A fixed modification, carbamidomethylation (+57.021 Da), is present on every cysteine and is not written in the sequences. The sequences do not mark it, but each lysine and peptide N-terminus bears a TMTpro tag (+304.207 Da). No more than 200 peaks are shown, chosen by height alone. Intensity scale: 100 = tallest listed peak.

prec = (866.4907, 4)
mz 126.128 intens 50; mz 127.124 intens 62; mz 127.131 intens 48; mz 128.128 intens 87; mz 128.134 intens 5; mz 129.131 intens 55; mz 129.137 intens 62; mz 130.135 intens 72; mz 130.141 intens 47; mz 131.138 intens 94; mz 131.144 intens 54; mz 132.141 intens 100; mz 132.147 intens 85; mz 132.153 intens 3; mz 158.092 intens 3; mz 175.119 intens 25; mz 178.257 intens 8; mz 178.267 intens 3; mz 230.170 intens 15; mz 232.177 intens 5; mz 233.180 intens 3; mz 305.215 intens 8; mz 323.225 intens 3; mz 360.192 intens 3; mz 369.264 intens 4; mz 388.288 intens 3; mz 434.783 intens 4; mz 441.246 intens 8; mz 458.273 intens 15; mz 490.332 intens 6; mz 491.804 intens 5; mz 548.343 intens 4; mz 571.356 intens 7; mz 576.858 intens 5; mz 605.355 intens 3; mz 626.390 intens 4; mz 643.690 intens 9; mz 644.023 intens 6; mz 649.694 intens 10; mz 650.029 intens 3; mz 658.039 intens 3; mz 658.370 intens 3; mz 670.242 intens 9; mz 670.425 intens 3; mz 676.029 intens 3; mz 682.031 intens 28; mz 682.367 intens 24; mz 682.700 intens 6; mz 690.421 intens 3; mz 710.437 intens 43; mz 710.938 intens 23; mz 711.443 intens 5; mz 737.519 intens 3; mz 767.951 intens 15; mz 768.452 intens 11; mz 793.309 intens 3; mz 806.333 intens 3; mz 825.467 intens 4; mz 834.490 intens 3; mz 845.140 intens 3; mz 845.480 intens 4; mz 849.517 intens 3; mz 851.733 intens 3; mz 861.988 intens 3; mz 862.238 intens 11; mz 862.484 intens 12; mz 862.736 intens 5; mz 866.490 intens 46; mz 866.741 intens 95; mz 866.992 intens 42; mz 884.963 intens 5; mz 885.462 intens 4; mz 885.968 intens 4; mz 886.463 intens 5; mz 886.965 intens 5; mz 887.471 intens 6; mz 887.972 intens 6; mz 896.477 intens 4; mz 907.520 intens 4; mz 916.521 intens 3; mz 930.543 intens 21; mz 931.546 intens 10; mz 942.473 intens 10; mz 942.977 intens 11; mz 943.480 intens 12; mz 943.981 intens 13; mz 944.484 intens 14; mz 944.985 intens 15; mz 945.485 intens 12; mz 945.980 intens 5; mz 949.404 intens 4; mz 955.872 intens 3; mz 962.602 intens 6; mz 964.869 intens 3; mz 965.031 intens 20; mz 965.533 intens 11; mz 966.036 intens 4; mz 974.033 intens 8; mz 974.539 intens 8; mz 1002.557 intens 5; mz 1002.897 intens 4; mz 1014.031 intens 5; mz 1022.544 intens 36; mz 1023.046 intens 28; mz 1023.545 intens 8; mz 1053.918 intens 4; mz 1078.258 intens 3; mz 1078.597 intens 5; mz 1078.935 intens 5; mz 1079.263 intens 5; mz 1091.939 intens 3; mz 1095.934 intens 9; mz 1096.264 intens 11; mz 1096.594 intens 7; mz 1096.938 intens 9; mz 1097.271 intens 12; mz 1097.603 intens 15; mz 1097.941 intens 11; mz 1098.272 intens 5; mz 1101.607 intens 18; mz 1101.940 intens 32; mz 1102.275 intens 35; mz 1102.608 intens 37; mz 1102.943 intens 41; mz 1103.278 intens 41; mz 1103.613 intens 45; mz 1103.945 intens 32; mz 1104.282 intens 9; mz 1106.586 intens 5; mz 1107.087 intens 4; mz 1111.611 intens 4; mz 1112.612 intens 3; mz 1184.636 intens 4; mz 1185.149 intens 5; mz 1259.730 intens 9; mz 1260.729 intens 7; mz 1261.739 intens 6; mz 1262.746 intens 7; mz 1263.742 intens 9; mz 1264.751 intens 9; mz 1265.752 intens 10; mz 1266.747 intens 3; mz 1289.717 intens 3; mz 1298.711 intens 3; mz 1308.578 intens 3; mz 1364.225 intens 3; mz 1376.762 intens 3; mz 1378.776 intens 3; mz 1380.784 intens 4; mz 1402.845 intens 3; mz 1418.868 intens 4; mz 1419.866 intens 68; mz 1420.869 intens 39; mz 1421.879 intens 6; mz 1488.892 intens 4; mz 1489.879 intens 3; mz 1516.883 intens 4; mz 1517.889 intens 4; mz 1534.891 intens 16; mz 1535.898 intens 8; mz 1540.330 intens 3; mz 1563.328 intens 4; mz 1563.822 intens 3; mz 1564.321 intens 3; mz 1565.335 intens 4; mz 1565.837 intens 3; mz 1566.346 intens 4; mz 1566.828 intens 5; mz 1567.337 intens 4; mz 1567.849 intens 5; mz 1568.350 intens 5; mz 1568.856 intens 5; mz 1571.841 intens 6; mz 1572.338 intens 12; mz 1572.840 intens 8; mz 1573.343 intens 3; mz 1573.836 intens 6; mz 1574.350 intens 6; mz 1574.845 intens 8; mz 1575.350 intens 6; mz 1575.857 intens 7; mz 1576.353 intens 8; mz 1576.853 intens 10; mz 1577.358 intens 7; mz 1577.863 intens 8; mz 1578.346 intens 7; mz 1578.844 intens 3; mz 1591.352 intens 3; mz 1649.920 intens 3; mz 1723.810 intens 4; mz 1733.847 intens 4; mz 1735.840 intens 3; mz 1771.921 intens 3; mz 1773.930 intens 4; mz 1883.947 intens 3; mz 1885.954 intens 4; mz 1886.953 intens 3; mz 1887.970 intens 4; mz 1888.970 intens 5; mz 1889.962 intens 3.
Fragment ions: y1 175.119 | y4 458.273 | y5 571.356 | y6 670.425 | y8 930.543 | y10 1419.866 | y10^2 710.437 | y11 1534.891 | y11^2 767.951 | y12 1649.920 | y12^2 825.467 | y17^2 1106.586 | y19^2 1184.636 | y22^4 682.367 | b1 737.519 | b1^2 369.264 | b2^2 434.783 | b3^2 491.804 | b4^2 548.343 | b5^2 576.858 | b6^2 626.390 | b8^2 690.421 | b11^2 907.520 | b12^2 965.031 | b12^3 643.690 | b13^2 1022.544 | b13^3 682.031 | b15^3 845.140 | b18^3 964.869 | b19^3 1002.557 | y1-NH3 158.092 | y4-NH3 441.246 | y10-NH3 1402.845 | y11-H2O 1516.883 | b13-NH3^2 1014.031 | prec-H2O^4 861.988 | prec-NH3^4 862.238 | prec^4 866.490 | int PYV 360.192 | int GK 490.332 | int N[Deamidated]GK 605.355 | intact tag 305.215 | tag reporter 126.128 | tag reporter 127.124 | tag reporter 127.131 | tag reporter 128.128 | tag reporter 128.134 | tag reporter 129.131 | tag reporter 129.137 | tag reporter 130.135 | tag reporter 130.141 | tag reporter 131.138 | tag reporter 131.144 | tag reporter 132.141 | tag reporter 132.147 | tag reporter 132.153 | b12^3 M+1 644.023 | y10^2 M+1 710.938 | y10^2 M+2 711.443 | y11^2 M+1 768.452 | b15^3 M+1 845.480 | prec-NH3^4 M+1 862.484 | prec-NH3^4 M+2 862.736 | prec^4 M+1 866.741 | prec^4 M+2 866.992 | y8 M+1 931.546 | b12^2 M+1 965.533 | b12^2 M+2 966.036 | b19^3 M+1 1002.897 | b13^2 M+1 1023.046 | b13^2 M+2 1023.545 | y17^2 M+1 1107.087 | y10 M+1 1420.869 | y10 M+2 1421.879 | y11-H2O M+1 1517.889 | y11 M+1 1535.898
Top hit: KMNLGVGAYRDDN[Deamidated]GKPYVLPSVR
Confidence: 99%
PTMs: deamidation on N13
Theoretical neutral mass: 3461.9275 Da
Matched intensity: 63%
Backbone bonds with an ion: 15 of 22
Source protein: Aspartate aminotransferase, mitochondrial (Got2, P05202)
Taxon: Mus musculus
Neutral mass: 3461.934 Da
Residues the ladder does not order: G7-A8, Y9-D11, G14-K15, P16-Y17, P20-V22

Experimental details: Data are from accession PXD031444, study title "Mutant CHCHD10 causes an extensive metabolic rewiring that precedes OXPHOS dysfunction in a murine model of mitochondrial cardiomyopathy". The sample was prepared from Mus musculus. Recorded for this sample: material: heart. Proteolytic enzyme: trypsin. Fragmentation was carried out by HCD, with Orbitrap Fusion Lumos as the instrument.